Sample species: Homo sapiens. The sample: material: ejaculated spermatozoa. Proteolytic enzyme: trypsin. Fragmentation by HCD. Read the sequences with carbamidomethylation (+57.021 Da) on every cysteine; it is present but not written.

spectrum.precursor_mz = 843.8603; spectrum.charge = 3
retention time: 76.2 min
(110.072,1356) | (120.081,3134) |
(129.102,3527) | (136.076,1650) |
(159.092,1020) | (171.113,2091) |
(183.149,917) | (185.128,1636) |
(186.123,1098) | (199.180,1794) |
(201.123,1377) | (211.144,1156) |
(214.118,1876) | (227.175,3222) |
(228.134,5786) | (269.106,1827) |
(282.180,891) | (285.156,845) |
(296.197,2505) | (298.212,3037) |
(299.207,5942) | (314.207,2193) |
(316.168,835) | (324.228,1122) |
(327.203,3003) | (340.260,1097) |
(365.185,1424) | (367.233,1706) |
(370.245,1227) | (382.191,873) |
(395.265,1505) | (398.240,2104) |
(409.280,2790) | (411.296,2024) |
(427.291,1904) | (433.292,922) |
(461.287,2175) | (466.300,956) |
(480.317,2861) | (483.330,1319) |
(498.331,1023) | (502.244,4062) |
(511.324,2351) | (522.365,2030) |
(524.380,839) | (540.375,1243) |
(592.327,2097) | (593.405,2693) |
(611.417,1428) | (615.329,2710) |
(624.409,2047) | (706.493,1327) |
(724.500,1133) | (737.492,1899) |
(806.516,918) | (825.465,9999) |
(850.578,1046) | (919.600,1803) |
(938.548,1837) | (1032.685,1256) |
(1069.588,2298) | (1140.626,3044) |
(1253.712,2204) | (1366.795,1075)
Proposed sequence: LGGVLALLLSILILAMIPILHMSK
How sure: 99%
Competing matches: none
Mass error: +1.0 ppm
Intensity explained: 64%
Cleavages seen: 16 of 23
Protein match: Cytochrome b (MT-CYB, P00156)
Position in protein: 288-311
Precursor neutral mass: 2528.559 Da
Order not fixed by the main ion series: L1-G2, L5-A6, S10-L12, P18-I19, M22-K24
Peak annotations: 110.072 imm H, 129.102 y1-H2O, 171.113 b2, 214.118 int GGV, 228.134 b3, 296.197 int LLS-H2O, 298.212 int LAL, 299.207 a4, 314.207 int LLS, 316.168 int LAM, 324.228 int IPI, 327.203 b4, 340.260 int LLL, 365.185 y3, 382.191 int LHM, 411.296 int LALL, 427.291 int LLLS, 461.287 int PILH, 483.330 a6, 502.244 y4, 511.324 b6, 592.327 int PILHM, 615.329 y5, 624.409 b7, 737.492 b8, 825.465 y7, 850.578 b9, 919.600 b10-H2O, 938.548 y8, 1032.685 b11-H2O, 1069.588 y9, 1140.626 y10, 1253.712 y11, 1366.795 y12